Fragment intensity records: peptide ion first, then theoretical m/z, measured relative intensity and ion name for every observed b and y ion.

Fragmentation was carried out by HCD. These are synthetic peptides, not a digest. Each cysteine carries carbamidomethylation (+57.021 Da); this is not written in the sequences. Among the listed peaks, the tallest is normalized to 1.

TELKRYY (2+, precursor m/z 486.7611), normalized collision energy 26
• 182.0812 / 0.030 [y1]
• 231.0975 / 0.640 [b2]
• 344.1816 / 0.060 [b3]
• 345.1445 / 0.050 [y2]
• 371.7159 / 0.570 [y5++]
• 396.2242 / 0.090 [b6++]
• 436.2372 / 0.150 [y6++]
• 501.2456 / 0.200 [y3]
• 628.3777 / 0.070 [b5]
• 629.3406 / 0.400 [y4]
• 742.4246 / 1.000 [y5]
• 871.4672 / 0.040 [y6]

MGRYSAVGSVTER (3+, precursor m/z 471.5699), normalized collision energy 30
• 175.1190 / 0.150 [y1]
• 252.6425 / 0.030 [y4++]
• 296.1585 / 0.010 [y5++]
• 304.1616 / 0.050 [y2]
• 333.6550 / 0.040 [b6++]
• 345.1703 / 0.030 [b3]
• 405.2092 / 0.490 [y3]
• 453.2380 / 0.020 [y9++]
• 504.2776 / 0.240 [y4]
• 591.3097 / 0.220 [y5]
• 595.2657 / 0.060 [b5]
• 641.3309 / 0.150 [y12++]
• 648.3311 / 1.000 [y6]
• 666.3028 / 0.760 [b6]
• 747.3995 / 0.080 [y7]
• 765.3712 / 0.140 [b7]
• 818.4366 / 0.020 [y8]
• 822.3927 / 0.100 [b8]
• 909.4247 / 0.050 [b9]

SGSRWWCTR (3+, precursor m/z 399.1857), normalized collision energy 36
• 145.0608 / 0.250 [b2]
• 175.1190 / 0.610 [y1]
• 276.1666 / 0.350 [y2]
• 388.1939 / 0.280 [b4]
• 436.1973 / 1.000 [y3]
• 482.7321 / 0.100 [y6++]
• 526.2482 / 0.450 [y7++]
• 554.7589 / 0.820 [y8++]
• 574.2732 / 0.060 [b5]
• 622.2766 / 0.680 [y4]
• 808.3559 / 0.570 [y5]

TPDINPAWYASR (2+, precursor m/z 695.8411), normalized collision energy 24
• 175.1190 / 0.030 [y1]
• 199.1077 / 0.080 [b2]
• 262.1510 / 0.050 [y2]
• 314.1347 / 0.300 [b3]
• 333.1881 / 0.070 [y3]
• 425.7140 / 0.030 [y7++]
• 427.2187 / 0.310 [b4]
• 482.7354 / 0.060 [y8++]
• 496.2514 / 0.140 [y4]
• 541.2617 / 0.410 [b5]
• 645.3173 / 0.430 [y11++]
• 682.3307 / 0.100 [y5]
• 709.3515 / 0.030 [b7]
• 753.3679 / 0.070 [y6]
• 850.4206 / 1.000 [y7]
• 895.4308 / 0.040 [b8]
• 964.4636 / 0.670 [y8]
• 1058.4941 / 0.020 [b9]
• 1077.5476 / 0.120 [y9]
• 1192.5746 / 0.160 [y10]

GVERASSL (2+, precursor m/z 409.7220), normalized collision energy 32
• 132.1019 / 0.320 [y1]
• 157.0972 / 0.120 [b2]
• 219.1339 / 0.190 [y2]
• 442.2408 / 0.090 [b4]
• 513.2780 / 0.050 [b5]
• 533.3042 / 0.130 [y5]
• 600.3100 / 0.190 [b6]
• 662.3468 / 1.000 [y6]
• 687.3420 / 0.300 [b7]

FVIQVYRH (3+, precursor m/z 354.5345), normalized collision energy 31
• 156.0768 / 0.450 [y1]
• 238.1242 / 0.040 [y3++]
• 247.1441 / 0.200 [b2]
• 287.6584 / 0.030 [y4++]
• 312.1779 / 0.140 [y2]
• 351.6877 / 0.070 [y5++]
• 360.2282 / 0.020 [b3]
• 408.2298 / 0.050 [y6++]
• 475.2412 / 0.520 [y3]
• 574.3096 / 0.950 [y4]
• 702.3682 / 1.000 [y5]
• 815.4523 / 0.070 [y6]